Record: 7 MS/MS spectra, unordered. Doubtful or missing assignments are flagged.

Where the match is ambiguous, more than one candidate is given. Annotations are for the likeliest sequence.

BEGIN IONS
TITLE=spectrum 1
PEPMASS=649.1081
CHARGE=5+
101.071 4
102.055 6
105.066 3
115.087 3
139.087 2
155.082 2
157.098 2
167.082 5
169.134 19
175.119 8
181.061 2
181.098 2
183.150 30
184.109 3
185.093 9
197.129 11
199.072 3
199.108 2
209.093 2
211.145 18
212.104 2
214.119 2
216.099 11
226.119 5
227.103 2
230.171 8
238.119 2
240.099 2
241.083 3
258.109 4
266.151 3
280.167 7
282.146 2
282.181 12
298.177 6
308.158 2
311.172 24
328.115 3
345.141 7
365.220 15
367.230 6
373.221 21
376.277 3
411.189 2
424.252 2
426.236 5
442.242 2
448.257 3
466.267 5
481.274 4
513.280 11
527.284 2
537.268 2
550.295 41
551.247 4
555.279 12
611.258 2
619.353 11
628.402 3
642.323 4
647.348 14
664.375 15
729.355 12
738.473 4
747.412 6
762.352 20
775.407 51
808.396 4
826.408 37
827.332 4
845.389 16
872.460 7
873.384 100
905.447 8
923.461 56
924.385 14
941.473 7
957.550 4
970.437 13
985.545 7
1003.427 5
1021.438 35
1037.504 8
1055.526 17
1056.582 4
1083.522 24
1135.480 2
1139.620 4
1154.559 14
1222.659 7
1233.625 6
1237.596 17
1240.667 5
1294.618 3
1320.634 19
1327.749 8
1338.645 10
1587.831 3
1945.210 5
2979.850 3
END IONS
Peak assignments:
mz,ion
175.119,y1 +R
373.221,y3 +PT
611.258,y5 +AS(ph)
827.332,y7 +SE
924.385,y8 +P
1021.438,y9 +P
1135.480,y10 +N
367.230,b1 +(tmt)-H
424.252,b2 +G
481.274,b3 +G
873.384,b6 +S(ph)PQ
970.437,b7 +P
1083.522,b8 +L
1154.559,b9 +A
442.242,y4-H3PO4
513.280,y5-H3PO4
642.323,y6-H3PO4
729.355,y7-H3PO4
826.408,y8-H3PO4
923.461,y9-H3PO4
1003.427,y9-H2O
1037.504,y10-H3PO4
1233.625,y12-H3PO4
550.295,b4-H3PO4
647.348,b5-H3PO4
775.407,b6-H3PO4
872.460,b7-H3PO4
985.545,b8-H3PO4
1056.582,b9-H3PO4
1237.596,b10-H2O
1338.645,b11-H2O
845.389,a6
1055.526,a8
157.098,int PS-CO
167.082,int PS-H2O
169.134,int PV-CO
181.098,int TP-H2O
183.150,int PL-CO
184.109,int NP-CO
185.093,int PS
197.129,int PV
199.108,int TP
209.093,int EP-H2O
211.145,int PL
212.104,int NP
214.119,int VN
216.099,int SQ
226.119,int PQ
227.103,int EP
240.099,int QE-H2O
258.109,int QE
280.167,int PLS-H2O
282.146,int PPS
282.181,int PLA
298.177,int PLS
311.172,int PVN
345.141,int SQE
411.189,int PPSE
426.236,int PLSQ
555.279,int PLSQE
101.071,immonium Q
102.055,immonium E
230.171,intact tag
Interpretation: (tmt)-HGGS(ph)PQPLATTPLSQEPVNPPSEAS(ph)PTR [0.99]
Formula: C130[13C]4H216N37[15N]O51P2
Observed mass: 3240.504 Da

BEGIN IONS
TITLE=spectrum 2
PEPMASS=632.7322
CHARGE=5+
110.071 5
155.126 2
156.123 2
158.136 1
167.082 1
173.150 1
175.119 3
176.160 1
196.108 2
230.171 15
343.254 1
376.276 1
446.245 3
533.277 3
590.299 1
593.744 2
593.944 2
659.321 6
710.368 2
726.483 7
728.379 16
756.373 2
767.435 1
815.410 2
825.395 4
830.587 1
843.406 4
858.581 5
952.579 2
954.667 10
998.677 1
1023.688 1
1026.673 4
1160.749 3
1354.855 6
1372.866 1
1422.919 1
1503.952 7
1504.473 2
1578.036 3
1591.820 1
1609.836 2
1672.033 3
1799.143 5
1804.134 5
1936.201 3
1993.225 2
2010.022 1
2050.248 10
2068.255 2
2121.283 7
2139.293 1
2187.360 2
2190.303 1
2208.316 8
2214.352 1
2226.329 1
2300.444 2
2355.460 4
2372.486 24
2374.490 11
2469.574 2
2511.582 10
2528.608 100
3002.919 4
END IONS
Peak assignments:
mz,ion
175.119,y1 +R
954.667,y6
446.245,b2 +(tmt)-SE
533.277,b3 +S
590.299,b4 +G
1023.688,y7-H3PO4
1160.749,y8-H3PO4
1354.855,y10-H3PO4
1799.143,y12-H3PO4
1936.201,y13-H3PO4
1993.225,y14-H3PO4
2050.248,y15-H3PO4
2121.283,y16-H3PO4
2208.316,y17-H3PO4
659.321,b5-H3PO4
756.373,b6-H3PO4
843.406,b7-H3PO4
1609.836,b13-H3PO4
110.071,immonium H
230.171,intact tag
Interpretation: (tmt)-SESGS(ph)PSAGGHSK(tmt)PPHS(ph)PLVLK(tmt)R [0.98]
Formula: C123[13C]12H224N35[15N]3O44P2
Observed mass: 3158.625 Da

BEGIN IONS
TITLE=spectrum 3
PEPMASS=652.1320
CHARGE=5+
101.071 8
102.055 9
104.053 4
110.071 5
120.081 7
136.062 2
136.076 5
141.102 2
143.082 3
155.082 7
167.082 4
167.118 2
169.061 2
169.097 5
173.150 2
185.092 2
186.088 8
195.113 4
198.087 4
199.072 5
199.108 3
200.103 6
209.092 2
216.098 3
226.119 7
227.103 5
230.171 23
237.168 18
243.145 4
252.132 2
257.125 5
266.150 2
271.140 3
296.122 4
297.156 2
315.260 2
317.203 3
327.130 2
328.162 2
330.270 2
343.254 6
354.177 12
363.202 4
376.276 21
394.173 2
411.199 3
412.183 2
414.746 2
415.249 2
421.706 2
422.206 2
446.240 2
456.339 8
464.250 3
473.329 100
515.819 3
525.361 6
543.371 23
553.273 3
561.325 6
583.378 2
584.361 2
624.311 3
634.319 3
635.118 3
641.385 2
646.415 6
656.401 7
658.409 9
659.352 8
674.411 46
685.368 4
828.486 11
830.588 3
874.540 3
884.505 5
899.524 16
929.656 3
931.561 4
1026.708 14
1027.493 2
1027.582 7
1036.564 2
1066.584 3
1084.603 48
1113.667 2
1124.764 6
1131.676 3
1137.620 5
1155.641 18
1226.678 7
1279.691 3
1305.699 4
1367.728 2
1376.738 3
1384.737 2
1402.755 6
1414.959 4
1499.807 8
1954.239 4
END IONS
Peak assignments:
mz,ion
376.276,y1 +K(tmt)
473.329,y2 +P
237.168,y2^2
658.409,y4 +GQ
884.505,y6 +PE
343.254,b1 +(tmt)-L
456.339,b2 +L
543.371,b3 +S
674.411,b4 +M
828.486,b6 +PG
899.524,b7 +A
1027.582,b8 +Q
1084.603,b9 +G
1155.641,b10 +A
1226.678,b11 +A
583.378,y3-H2O
584.361,y3-NH3
641.385,y4-NH3
525.361,b3-H2O
656.401,b4-H2O
1066.584,b9-H2O
1137.620,b10-H2O
315.260,a1
646.415,a4
141.102,int PA-CO
143.082,int AA
155.082,int PG
167.118,int PP-CO
169.097,int PA
186.088,int QG
195.113,int PP
198.087,int AGS-H2O
199.108,int EP-CO
200.103,int AQ
209.092,int EP-H2O
216.098,int AGS
226.119,int QP
227.103,int EP
257.125,int GAQ
266.150,int PPA
271.140,int GAAA
328.162,int AQGA
354.177,int PGAQ
363.202,int PPPA
411.199,int PGAQG
412.183,int PEGQ
464.250,int PPPAT
101.071,immonium Q
102.055,immonium E
104.053,immonium M
230.171,intact tag
Interpretation: (tmt)-LLSMPGAQGAAAAGSEPPPATTS(ph)PEGQPK(tmt) [0.55]; else (tmt)-LLSMPGAQGAAAAGSEPPPAT(ph)TSPEGQPK(tmt) [0.15]; else (tmt)-LLSMPGAQGAAAAGS(ph)EPPPATTSPEGQPK(tmt) [0.15]; else (tmt)-LLSMPGAQGAAAAGSEPPPATT(ph)SPEGQPK(tmt) [0.15]
The doubt is over which residue is modified.
Observed mass: 3255.624 Da

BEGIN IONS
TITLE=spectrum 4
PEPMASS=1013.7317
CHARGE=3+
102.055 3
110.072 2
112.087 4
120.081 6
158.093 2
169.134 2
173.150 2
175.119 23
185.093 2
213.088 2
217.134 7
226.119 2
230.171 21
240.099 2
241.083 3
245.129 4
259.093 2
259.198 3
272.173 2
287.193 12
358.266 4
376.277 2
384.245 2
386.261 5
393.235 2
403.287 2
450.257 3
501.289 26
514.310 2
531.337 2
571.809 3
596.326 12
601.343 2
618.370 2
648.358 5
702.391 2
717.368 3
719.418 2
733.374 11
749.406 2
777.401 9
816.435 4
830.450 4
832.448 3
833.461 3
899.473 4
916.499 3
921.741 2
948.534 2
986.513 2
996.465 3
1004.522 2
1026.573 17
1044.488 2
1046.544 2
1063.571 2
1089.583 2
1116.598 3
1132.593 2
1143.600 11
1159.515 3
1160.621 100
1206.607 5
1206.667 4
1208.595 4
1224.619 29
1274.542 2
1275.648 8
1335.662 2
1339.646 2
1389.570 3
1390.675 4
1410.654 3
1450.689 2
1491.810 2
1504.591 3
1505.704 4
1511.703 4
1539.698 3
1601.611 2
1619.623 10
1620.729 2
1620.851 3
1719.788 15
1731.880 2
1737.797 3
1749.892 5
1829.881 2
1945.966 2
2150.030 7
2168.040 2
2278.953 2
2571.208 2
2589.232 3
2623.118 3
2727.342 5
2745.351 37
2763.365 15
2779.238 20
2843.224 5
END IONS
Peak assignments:
mz,ion
175.119,y1 +R
531.337,y4 +SLR
618.370,y5 +S
719.418,y6 +T
833.461,y7 +N
1224.619,y10 +PFM(ox)
1339.646,y11 +D
287.193,b1 +(tmt)-G
386.261,b2 +V
501.289,b3 +D
648.358,b4 +F
777.401,b5 +E
158.093,y1-NH3
514.310,y4-NH3
601.343,y5-NH3
702.391,y6-NH3
816.435,y7-NH3
916.499,y8-CH4SO
1063.571,y9-CH4SO
1160.621,y10-CH4SO
1206.607,y10-H2O
1275.648,y11-CH4SO
1390.675,y12-CH4SO
1505.704,y13-CH4SO
1620.729,y14-CH4SO
259.198,a1
358.266,a2
749.406,a5
102.055,immonium E
112.087,immonium R-NH3
120.081,immonium F
230.171,intact tag
Interpretation: (tmt)-GVDFES(ph)S(ph)EDDDDDPFM(ox)NTSSLRR [0.99]
Formula: C115[13C]4H182N31[15N]O55P2S
Observed mass: 3038.173 Da

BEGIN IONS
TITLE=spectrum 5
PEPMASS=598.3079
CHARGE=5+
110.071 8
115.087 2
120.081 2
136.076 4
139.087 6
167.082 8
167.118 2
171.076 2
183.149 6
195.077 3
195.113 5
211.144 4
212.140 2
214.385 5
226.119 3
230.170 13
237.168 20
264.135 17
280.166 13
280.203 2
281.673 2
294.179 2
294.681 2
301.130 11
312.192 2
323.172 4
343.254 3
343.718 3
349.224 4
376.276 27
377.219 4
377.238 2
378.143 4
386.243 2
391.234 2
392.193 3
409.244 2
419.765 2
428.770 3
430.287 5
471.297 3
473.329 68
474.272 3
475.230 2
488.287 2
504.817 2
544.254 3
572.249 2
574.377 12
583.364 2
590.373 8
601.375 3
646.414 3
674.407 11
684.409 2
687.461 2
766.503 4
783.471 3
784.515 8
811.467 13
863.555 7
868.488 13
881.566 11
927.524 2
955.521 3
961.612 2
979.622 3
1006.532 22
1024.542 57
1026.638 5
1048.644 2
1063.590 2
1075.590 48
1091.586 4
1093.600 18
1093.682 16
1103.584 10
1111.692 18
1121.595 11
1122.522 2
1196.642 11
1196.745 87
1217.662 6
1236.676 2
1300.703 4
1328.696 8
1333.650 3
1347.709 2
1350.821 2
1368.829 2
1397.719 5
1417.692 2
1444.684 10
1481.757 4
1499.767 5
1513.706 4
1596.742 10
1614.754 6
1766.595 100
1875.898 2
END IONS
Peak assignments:
mz,ion
376.276,y1 +K(tmt)
473.329,y2 +P
237.168,y2^2
574.377,y3 +T
687.461,y4 +L
784.515,y5 +P
881.566,y6 +P
343.254,b1 +(tmt)-L
430.287,b2 +S
674.407,b4 +PF
811.467,b5 +H
868.488,b6 +G
955.521,b7 +S
1122.522,b8 +S(ph)
1444.684,b11 +PPQ
766.503,y5-H2O
863.555,y6-H2O
1024.542,b8-H3PO4
1121.595,b9-H3PO4
1513.706,b12-H2O
1614.754,b13-H3PO4
646.414,a4
783.471,a5
927.524,a7
294.179,int PLT-H2O
312.192,int PLT
323.172,int PPQ
409.244,int PPLT
110.071,immonium H
120.081,immonium F
230.170,intact tag
Interpretation: (tmt)-LSPFHGSS(ph)PPQST(ph)PLSPPPLTPK(tmt) [0.40]; else (tmt)-LSPFHGSS(ph)PPQSTPLS(ph)PPPLTPK(tmt) [0.30]; else (tmt)-LSPFHGSS(ph)PPQS(ph)TPLSPPPLTPK(tmt) [0.25]
The doubt is over which residue is modified.
Observed mass: 2986.503 Da

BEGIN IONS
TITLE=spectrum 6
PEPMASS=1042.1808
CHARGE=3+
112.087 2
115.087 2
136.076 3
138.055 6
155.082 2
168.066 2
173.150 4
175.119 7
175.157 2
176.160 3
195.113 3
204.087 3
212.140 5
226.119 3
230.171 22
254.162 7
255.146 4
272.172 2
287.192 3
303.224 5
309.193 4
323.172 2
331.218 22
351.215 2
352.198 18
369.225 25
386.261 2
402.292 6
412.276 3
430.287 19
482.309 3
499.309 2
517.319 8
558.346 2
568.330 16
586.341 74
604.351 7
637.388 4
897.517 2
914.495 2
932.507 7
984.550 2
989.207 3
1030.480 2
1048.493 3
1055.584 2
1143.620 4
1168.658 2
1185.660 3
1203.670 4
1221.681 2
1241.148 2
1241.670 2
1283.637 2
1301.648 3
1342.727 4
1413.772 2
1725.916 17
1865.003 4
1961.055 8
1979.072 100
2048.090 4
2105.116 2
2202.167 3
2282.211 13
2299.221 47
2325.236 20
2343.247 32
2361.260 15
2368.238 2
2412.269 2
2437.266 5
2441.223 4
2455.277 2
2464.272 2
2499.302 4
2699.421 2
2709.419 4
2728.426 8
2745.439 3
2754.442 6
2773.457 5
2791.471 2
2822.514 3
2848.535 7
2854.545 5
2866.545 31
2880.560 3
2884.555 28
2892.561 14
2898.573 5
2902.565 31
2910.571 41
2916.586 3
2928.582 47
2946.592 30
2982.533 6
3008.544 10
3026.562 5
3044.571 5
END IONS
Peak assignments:
mz,ion
175.119,y1 +R
272.172,y2 +P
369.225,y3 +P
482.309,y4 +I
897.517,y8
984.550,y9 +S
1055.584,y10 +A
1342.727,y13 +TVS
1413.772,y14 +A
1725.916,y18
1979.072,y20 +PR
2441.223,y24
331.218,b1 +(tmt)-T
430.287,b2 +V
517.319,b3 +S
254.162,y2-H2O
255.146,y2-NH3
351.215,y3-H2O
352.198,y3-NH3
1865.003,y19-NH3
932.507,y19-H2O^2
1961.055,y20-H2O
2048.090,y21-H3PO4
2343.247,y24-H3PO4
412.276,b2-H2O
499.309,b3-H2O
586.341,b4-H3PO4
1048.493,b8-H3PO4
1301.648,b10-H3PO4
303.224,a1
402.292,a2
155.082,int PG
195.113,int PP
112.087,immonium R-NH3
230.171,intact tag
Interpretation: (tmt)-TVSS(ph)PPTS(ph)PRPGSAATVSASTSNIIPPR [0.75]; else (tmt)-TVSSPPT(ph)S(ph)PRPGSAATVSASTSNIIPPR [0.15]; else (tmt)-TVSS(ph)PPTSPRPGS(ph)AATVSASTSNIIPPR [0.05]
The doubt is over which residue is modified.
Observed mass: 3123.521 Da

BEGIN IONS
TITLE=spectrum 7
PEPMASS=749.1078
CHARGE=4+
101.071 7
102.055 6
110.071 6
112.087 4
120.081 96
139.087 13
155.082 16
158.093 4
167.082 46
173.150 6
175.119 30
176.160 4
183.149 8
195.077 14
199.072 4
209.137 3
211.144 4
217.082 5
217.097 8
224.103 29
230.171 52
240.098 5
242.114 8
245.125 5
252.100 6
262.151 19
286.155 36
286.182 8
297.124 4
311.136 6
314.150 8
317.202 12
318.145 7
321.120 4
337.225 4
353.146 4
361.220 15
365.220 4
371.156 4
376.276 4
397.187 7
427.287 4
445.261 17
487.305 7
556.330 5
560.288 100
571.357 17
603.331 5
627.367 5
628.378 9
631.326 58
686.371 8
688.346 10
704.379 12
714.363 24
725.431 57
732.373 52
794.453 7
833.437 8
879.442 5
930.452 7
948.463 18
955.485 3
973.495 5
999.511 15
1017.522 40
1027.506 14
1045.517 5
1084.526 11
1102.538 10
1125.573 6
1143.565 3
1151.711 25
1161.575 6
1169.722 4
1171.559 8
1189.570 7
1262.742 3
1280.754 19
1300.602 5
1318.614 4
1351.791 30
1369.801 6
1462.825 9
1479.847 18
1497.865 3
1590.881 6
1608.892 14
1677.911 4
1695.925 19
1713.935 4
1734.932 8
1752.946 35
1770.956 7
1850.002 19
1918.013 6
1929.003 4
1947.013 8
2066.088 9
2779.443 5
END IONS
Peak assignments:
mz,ion
175.119,y1 +R
262.151,y2 +S
361.220,y3 +V
571.357,y5 +PI
286.182,y5^2
628.378,y6 +G
725.431,y7 +P
317.202,b1 +(tmt)-S
445.261,b2 +Q
560.288,b3 +D
631.326,b4 +A
732.373,b5 +T
879.442,b6 +F
158.093,y1-NH3
245.125,y2-NH3
794.453,y8-H3PO4
1151.711,y9-H3PO4
1280.754,y10-H3PO4
1351.791,y11-H3PO4
1479.847,y12-H3PO4
1608.892,y13-H3PO4
1695.925,y14-H3PO4
1752.946,y15-H3PO4
1850.002,y16-H3PO4
714.363,b5-H2O
948.463,b7-H3PO4
1045.517,b8-H3PO4
1102.538,b9-H3PO4
1189.570,b10-H3PO4
1318.614,b11-H3PO4
603.331,a4
704.379,a5
155.082,int PG
183.149,int PI-CO
199.072,int SE-H2O
211.144,int PI
217.082,int SE
224.103,int PGS-H2O
242.114,int PGS
365.220,int PGPI
371.156,int PGSE
487.305,int EK(tmt)
101.071,immonium Q
102.055,immonium E
112.087,immonium R-NH3
120.081,immonium F
230.171,intact tag
Interpretation: (tmt)-SQDATFS(ph)PGSEQAEK(tmt)S(ph)PGPIVSR [0.99]
Formula: C116[13C]8H201N31[15N]2O48P2
Observed mass: 2992.402 Da

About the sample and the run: Derived from Homo sapiens. The protein sample was treated with trypsin for digestion. Instrument | Q Exactive HF-X. Fragment peaks have been charge-reduced to 1+ wherever their charge could be determined.